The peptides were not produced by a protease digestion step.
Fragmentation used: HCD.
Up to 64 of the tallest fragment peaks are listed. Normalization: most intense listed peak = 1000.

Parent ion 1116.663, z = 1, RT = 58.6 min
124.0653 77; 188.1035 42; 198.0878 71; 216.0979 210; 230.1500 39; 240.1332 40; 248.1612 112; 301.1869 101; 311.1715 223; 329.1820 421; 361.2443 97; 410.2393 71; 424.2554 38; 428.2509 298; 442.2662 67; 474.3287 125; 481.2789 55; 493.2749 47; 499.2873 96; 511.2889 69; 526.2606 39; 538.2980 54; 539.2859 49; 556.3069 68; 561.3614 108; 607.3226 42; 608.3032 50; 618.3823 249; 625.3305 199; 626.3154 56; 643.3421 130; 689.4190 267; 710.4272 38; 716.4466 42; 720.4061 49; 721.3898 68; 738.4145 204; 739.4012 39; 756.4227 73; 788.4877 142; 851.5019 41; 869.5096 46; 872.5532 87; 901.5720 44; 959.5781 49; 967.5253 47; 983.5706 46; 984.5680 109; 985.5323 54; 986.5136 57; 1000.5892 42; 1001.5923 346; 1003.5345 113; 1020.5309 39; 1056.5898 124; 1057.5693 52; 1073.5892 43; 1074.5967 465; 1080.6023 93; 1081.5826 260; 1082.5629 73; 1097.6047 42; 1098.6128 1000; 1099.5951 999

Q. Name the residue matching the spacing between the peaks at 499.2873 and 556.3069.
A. The match is glycine (G): gap 57.0196, residue mass 57.0215.

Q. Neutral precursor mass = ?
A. (m/z − 1.00728) × 1 = 1115.656 Da.

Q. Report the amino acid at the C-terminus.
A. That is lysine (K).

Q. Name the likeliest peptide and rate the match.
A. NTIVAGSLITK
Confidence in the match: 99%

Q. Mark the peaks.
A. 188.1035: a2; 216.0979: b2; 230.1500: y2-H2O; 248.1612: y2; 301.1869: a3; 329.1820: b3; 361.2443: y3; 428.2509: b4; 474.3287: y4; 481.2789: b5-H2O; 499.2873: b5; 538.2980: b6-H2O; 539.2859: b6-NH3; 556.3069: b6; 561.3614: y5; 618.3823: y6; 625.3305: b7-H2O; 626.3154: b7-NH3; 643.3421: b7; 689.4190: y7; 738.4145: b8-H2O; 739.4012: b8-NH3; 756.4227: b8; 788.4877: y8; 851.5019: b9-H2O; 869.5096: b9; 901.5720: y9

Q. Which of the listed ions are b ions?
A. b2, b3, b4, b5, b6, b7, b8 and b9.

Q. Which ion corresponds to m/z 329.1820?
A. Peak at m/z 329.1820, assigned b3: the first 3 residues (NTI), charge 1+.

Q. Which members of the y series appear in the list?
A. y2, y3, y4, y5, y6, y7, y8 and y9.